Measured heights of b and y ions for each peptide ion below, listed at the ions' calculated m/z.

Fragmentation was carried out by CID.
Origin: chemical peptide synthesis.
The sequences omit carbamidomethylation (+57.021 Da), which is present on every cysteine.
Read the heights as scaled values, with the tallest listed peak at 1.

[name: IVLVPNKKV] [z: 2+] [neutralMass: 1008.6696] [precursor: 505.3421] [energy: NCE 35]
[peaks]
(213.160, 0.455) b2,
(246.181, 0.032) y2,
(293.190, 0.075) y5++,
(326.244, 0.418) b3,
(342.724, 0.017) y6++,
(374.276, 0.016) y3,
(399.266, 0.356) y7++,
(425.312, 0.146) b4,
(446.803, 0.081) b8++,
(448.800, 0.176) y8++,
(488.319, 0.021) y4,
(522.365, 0.003) b5,
(585.372, 1.000) y5,
(636.408, 0.002) b6,
(684.440, 0.293) y6,
(764.503, 0.018) b7,
(797.524, 0.677) y7,
(892.598, 0.022) b8,
(896.593, 0.020) y8
END

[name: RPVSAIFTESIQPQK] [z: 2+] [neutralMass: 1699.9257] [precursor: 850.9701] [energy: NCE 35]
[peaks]
(254.161, 0.006) b2,
(275.171, 0.004) y2,
(372.224, 0.363) y3,
(415.224, 0.004) y7++,
(440.262, 0.030) b4,
(465.748, 0.018) y8++,
(500.283, 0.015) y4,
(501.274, 0.008) b9++,
(511.299, 0.019) b5,
(539.282, 0.015) y9++,
(544.790, 0.028) b10++,
(601.332, 0.029) b11++,
(613.367, 0.025) y5,
(624.383, 0.038) b6,
(631.343, 0.002) y11++,
(665.362, 0.004) b12++,
(700.399, 0.152) y6,
(713.888, 0.081) b13++,
(777.917, 0.093) b14++,
(829.441, 0.281) y7,
(930.489, 0.069) y8,
(1001.541, 0.189) b9,
(1077.557, 0.063) y9,
(1088.573, 0.050) b10,
(1190.642, 0.008) y10,
(1201.658, 0.238) b11,
(1329.716, 1.000) b12,
(1426.769, 0.008) b13,
(1447.779, 0.015) y13,
(1544.832, 0.033) y14,
(1554.828, 0.029) b14
END

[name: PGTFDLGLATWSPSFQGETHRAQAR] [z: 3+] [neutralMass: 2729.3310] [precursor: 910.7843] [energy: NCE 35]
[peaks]
(256.129, 0.003) b3,
(301.180, 0.004) y5++,
(374.215, 0.019) y3,
(403.198, 0.026) b4,
(420.233, 0.020) y7++,
(445.252, 0.020) y4,
(513.265, 0.029) y9++,
(518.225, 0.150) b5,
(577.295, 0.026) y10++,
(601.353, 0.036) y5,
(631.309, 0.052) b6,
(688.330, 0.044) b7,
(694.345, 0.054) y12++,
(738.412, 0.068) y6,
(742.871, 0.219) y13++,
(786.387, 0.361) y14++,
(801.414, 0.157) b8,
(839.459, 0.029) y7,
(872.451, 0.173) b9,
(879.427, 0.458) y15++,
(929.951, 0.588) y16++,
(965.469, 0.766) y17++,
(968.502, 0.038) y8,
(973.499, 0.038) b10,
(1022.011, 0.293) y18++,
(1025.524, 0.031) y9,
(1050.522, 1.000) y19++,
(1065.500, 0.024) b20++,
(1107.064, 0.653) y20++,
(1143.551, 0.039) b21++,
(1153.582, 0.062) y10,
(1159.578, 0.118) b11,
(1164.578, 0.338) y21++,
(1179.069, 0.106) b22++,
(1238.112, 0.132) y22++,
(1243.098, 0.035) b23++,
(1246.610, 0.031) b12,
(1278.617, 0.087) b24++,
(1288.636, 0.040) y23++,
(1300.651, 0.035) y11,
(1317.146, 0.052) y24++,
(1343.663, 0.017) b13,
(1387.682, 0.008) y12,
(1430.695, 0.007) b14,
(1571.767, 0.005) y14,
(1577.763, 0.006) b15,
(1705.822, 0.002) b16,
(1891.886, 0.002) b18
END

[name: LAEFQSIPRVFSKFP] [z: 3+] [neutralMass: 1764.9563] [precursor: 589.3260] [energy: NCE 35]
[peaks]
(185.128, 0.056) b2,
(196.121, 0.001) y3++,
(263.139, 0.036) y2,
(313.171, 0.002) y5++,
(314.171, 0.045) b3,
(391.234, 0.001) y3,
(461.239, 0.036) b4,
(478.266, 0.016) y4,
(489.282, 0.371) y8++,
(521.788, 0.027) b9++,
(545.824, 0.109) y9++,
(571.322, 0.196) b10++,
(589.340, 0.001) y10++,
(625.334, 0.011) y5,
(644.856, 0.036) b11++,
(653.369, 0.223) y11++,
(676.330, 0.012) b6,
(688.372, 0.004) b12++,
(724.403, 0.002) y6,
(726.904, 0.399) y12++,
(752.420, 0.048) b13++,
(789.414, 0.035) b7,
(791.425, 1.000) y13++,
(825.954, 0.154) b14++,
(826.943, 0.258) y14++,
(880.504, 0.002) y7,
(886.467, 0.001) b8,
(977.557, 0.008) y8,
(1042.568, 0.001) b9,
(1141.636, 0.001) b10,
(1177.673, 0.001) y10,
(1288.705, 0.001) b11,
(1375.737, 0.003) b12
END

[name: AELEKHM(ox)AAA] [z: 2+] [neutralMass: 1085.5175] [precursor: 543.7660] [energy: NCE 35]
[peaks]
(201.087, 0.218) b2,
(232.129, 0.019) y3,
(286.158, 0.026) b5++,
(314.171, 0.120) b3,
(379.165, 0.043) y4,
(387.184, 0.025) y7++,
(428.205, 0.160) b7++,
(443.726, 0.606) y8++,
(463.724, 0.495) b8++,
(499.242, 1.000) b9++,
(508.247, 0.200) y9++,
(516.224, 0.120) y5,
(571.309, 0.011) b5,
(644.318, 0.179) y6,
(708.367, 0.014) b6,
(773.361, 0.125) y7,
(855.403, 0.080) b7,
(886.445, 0.170) y8,
(926.440, 0.030) b8,
(997.477, 0.016) b9,
(1015.488, 0.011) y9
END

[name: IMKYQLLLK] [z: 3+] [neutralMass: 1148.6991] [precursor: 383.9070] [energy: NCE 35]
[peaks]
(147.113, 0.020) y1,
(187.117, 0.002) b3++,
(187.144, 0.002) y3++,
(245.132, 0.030) b2,
(260.197, 0.041) y2,
(307.715, 0.002) y5++,
(332.678, 0.008) b5++,
(373.227, 0.044) b3,
(373.281, 0.044) y3,
(389.220, 0.005) b6++,
(389.247, 0.005) y6++,
(445.762, 0.018) b7++,
(453.295, 0.566) y7++,
(486.365, 0.038) y4,
(502.304, 0.011) b8++,
(518.815, 1.000) y8++,
(614.424, 0.008) y5,
(664.349, 0.008) b5,
(777.433, 0.070) b6,
(777.487, 0.070) y6,
(890.517, 0.014) b7,
(905.582, 0.004) y7
END